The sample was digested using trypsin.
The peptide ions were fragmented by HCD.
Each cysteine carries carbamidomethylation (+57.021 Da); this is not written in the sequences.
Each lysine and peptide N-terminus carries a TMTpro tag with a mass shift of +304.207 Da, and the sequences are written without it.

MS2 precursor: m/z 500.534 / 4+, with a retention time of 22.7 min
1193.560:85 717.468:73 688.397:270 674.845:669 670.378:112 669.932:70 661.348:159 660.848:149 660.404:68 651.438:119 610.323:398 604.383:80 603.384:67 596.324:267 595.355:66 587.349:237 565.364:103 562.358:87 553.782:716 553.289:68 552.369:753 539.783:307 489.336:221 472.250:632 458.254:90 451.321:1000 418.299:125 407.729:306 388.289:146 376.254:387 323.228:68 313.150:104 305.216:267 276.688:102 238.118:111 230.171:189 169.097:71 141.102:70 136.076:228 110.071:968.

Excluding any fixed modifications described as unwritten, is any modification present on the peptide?
No, there is none to report.

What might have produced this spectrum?
TRHDEYLEVTK
Confidence: confident, 99%

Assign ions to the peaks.
ion	m/z
Imm-H	110.071
Imm-Y	136.076
y_2(2+)	276.688
whole tag	305.216
b_4(2+)	407.729
y_1	451.321
b_5(2+)	472.250
y_2	552.369
b_6(2+)	553.782
b_7(2+)	610.323
y_3	651.438
b_8(2+)	674.845

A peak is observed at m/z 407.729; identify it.
The peak at m/z 407.729 belongs to b_4(2+), i.e. the first 4 residues (TRHD), charge 2+.